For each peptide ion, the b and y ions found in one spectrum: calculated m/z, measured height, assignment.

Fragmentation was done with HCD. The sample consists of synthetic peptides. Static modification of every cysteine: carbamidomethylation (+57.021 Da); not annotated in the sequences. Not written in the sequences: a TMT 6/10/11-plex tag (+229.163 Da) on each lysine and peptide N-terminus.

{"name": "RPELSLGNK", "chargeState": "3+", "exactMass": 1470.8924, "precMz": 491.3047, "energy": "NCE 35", "peakList": [[193.639, 6.00, "b1++"], [245.663, 1.00, "y2++"], [306.687, 37.99, "b3++"], [330.716, 2.00, "y4++"], [363.229, 7.00, "b4++"], [376.276, 32.01, "y1+"], [386.271, 10.00, "b1+"], [406.745, 29.00, "b5++"], [463.287, 13.00, "b6++"], [491.798, 18.99, "b7++"], [543.821, 2.00, "y8++"], [547.340, 100.00, "y3+"], [548.819, 12.00, "b8++"], [612.367, 8.00, "b3+"], [660.424, 21.00, "y4+"], [725.451, 4.00, "b4+"], [747.456, 22.00, "y5+"], [812.483, 12.00, "b5+"], [860.540, 8.00, "y6+"], [925.567, 4.00, "b6+"], [982.588, 5.00, "b7+"], [1086.636, 7.00, "y8+"], [1096.631, 7.00, "b8+"]]}

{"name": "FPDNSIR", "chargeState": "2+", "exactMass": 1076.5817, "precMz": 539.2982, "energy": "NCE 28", "peakList": [[175.119, 34.01, "y1+"], [288.203, 4.00, "y2+"], [351.182, 2.00, "y6++"], [375.235, 2.00, "y3+"], [377.239, 43.99, "b1+"], [489.278, 100.00, "y4+"], [589.318, 85.01, "b3+"], [701.358, 41.99, "y6+"], [703.361, 6.00, "b4+"], [790.393, 22.00, "b5+"], [903.477, 14.00, "b6+"]]}

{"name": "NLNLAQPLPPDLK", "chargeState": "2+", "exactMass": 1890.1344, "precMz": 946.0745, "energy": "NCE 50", "peakList": [[344.213, 100.00, "b1+"], [376.276, 22.00, "y1+"], [457.297, 40.99, "b2+"], [489.360, 27.00, "y2+"], [571.340, 91.02, "b3+"], [604.387, 4.00, "y3+"], [684.424, 24.00, "b4+"], [701.440, 12.00, "y4+"], [755.461, 12.00, "b5+"], [798.492, 6.00, "y5+"], [883.520, 3.00, "b6+"]]}

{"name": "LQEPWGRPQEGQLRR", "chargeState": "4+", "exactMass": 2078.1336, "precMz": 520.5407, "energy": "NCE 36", "peakList": [[175.119, 41.99, "y1+"], [222.656, 2.00, "y3++"], [286.685, 1.00, "y4++"], [315.196, 47.00, "y5++"], [328.518, 3.00, "y8+++"], [331.220, 2.00, "y2+"], [343.254, 29.00, "b1+"], [379.717, 1.00, "y6++"], [399.558, 2.00, "y10+++"], [443.746, 1.00, "y7++"], [444.304, 4.00, "y3+"], [461.585, 2.00, "y11+++"], [471.313, 58.01, "b2+"], [492.273, 34.01, "y8++"], [493.936, 100.00, "y12+++"], [548.809, 9.00, "b7++"], [572.363, 27.00, "y4+"], [579.636, 7.00, "y14+++"], [597.335, 1.00, "b8++"], [598.834, 12.00, "y10++"], [600.355, 97.02, "b3+"], [629.384, 4.00, "y5+"], [635.681, 14.00, "b14+++"], [661.364, 7.00, "b9++"], [691.874, 16.00, "y11++"], [697.408, 5.00, "b4+"], [725.886, 18.01, "b10++"], [740.400, 34.01, "y12++"], [754.396, 6.00, "b11++"], [804.921, 7.00, "y13++"], [818.426, 4.00, "b12++"], [868.951, 7.00, "y14++"], [874.968, 2.00, "b13++"], [883.488, 6.00, "b5+"], [940.509, 2.00, "b6+"], [983.538, 2.00, "y8+"]]}